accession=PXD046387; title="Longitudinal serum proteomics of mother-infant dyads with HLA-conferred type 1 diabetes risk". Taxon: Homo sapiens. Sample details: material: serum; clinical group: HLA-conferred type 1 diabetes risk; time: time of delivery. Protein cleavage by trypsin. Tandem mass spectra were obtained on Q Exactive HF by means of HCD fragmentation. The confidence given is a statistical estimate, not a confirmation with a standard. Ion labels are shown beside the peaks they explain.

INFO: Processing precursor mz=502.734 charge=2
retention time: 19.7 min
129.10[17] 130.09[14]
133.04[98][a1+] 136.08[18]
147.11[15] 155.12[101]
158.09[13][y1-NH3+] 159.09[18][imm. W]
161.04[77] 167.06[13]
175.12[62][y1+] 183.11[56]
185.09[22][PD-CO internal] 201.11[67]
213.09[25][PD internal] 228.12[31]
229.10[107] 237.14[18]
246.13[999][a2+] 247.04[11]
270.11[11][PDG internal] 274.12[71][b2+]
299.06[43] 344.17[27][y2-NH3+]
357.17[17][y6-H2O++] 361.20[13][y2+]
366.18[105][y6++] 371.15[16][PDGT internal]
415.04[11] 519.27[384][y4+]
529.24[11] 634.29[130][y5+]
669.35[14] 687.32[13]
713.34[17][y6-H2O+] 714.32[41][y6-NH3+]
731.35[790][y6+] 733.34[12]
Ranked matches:
#1 C(cam)LPDGTWR, 0.99
PTMs: carbamidomethylation on C1; Theoretical neutral mass: 1003.4546 Da; Explained intensity: 81%; Bonds covered: 5 of 7; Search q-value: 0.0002; Protein: Complement component C6 (C6, P13671); Position in protein: 686-693; Measured neutral mass: 1003.453 Da; Order not fixed by the main ion series: C1-L2, G5-T6